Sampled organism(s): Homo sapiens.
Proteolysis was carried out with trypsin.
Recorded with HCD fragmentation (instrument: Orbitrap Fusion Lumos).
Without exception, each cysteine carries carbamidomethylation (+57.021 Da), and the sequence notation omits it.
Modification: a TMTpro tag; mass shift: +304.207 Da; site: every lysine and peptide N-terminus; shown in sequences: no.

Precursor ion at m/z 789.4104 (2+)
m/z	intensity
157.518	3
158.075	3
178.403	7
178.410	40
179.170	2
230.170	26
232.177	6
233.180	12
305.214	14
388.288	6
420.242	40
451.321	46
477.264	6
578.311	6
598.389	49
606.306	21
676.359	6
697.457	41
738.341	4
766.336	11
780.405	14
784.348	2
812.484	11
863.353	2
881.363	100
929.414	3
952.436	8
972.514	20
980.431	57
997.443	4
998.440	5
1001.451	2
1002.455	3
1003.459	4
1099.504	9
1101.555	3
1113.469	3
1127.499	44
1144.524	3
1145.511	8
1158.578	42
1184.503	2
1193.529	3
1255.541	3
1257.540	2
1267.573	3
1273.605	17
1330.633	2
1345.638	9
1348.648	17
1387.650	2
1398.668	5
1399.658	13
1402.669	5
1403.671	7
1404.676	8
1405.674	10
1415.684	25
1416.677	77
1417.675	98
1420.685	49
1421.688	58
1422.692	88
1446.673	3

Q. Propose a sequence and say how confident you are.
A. DGECDVFK (99%)

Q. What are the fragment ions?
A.
* 451.321 = y1
* 598.389 = y2
* 697.457 = y3
* 812.484 = y4
* 972.514 = y5
* 1101.555 = y6
* 1158.578 = y7
* 420.242 = b1
* 477.264 = b2
* 606.306 = b3
* 766.336 = b4
* 881.363 = b5
* 980.431 = b6
* 1127.499 = b7
* 863.353 = b5-H2O
* 578.311 = a3
* 738.341 = a4
* 952.436 = a6
* 1099.504 = a7
* 780.405 = precursor-H2O++
* 305.214 = cleaved tag

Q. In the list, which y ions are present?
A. y1, y2, y3, y4, y5, y6 and y7.

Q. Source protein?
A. Discoidin, CUB and LCCL domain-containing protein 2 (DCBLD2, Q96PD2), residues 765 to 772.